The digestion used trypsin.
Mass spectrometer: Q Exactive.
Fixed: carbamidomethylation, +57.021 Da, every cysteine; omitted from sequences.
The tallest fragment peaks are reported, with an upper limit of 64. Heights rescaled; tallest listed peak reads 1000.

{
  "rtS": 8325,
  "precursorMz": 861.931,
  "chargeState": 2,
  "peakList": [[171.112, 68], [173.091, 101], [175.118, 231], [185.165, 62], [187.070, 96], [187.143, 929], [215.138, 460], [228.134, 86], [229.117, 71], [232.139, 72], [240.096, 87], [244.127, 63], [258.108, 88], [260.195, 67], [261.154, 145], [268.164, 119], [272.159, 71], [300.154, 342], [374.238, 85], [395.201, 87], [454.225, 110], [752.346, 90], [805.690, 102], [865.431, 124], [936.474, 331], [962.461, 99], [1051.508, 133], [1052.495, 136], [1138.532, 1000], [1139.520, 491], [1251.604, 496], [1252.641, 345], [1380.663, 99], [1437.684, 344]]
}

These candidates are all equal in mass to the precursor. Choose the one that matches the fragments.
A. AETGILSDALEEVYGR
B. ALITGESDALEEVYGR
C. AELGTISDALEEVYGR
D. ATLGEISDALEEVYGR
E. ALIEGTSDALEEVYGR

D
Matches (b and y ions) = 9 for A, 8 for B, 9 for C, 12 for D and 8 for E.

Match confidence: 99%
Annotated peaks:
171.112  internal-LG
173.091  b2
175.118  y1
187.070  internal-GE
187.143  internal-TL-CO
215.138  internal-TL
229.117  internal-EV
232.139  y2
268.164  b3-H2O
272.159  internal-TLG
300.154  internal-LGE
395.201  y3
454.225  b5-H2O
752.346  y6
865.431  y7
936.474  y8
1051.508  y9
1138.532  y10
1251.604  y11
1380.663  y12
1437.684  y13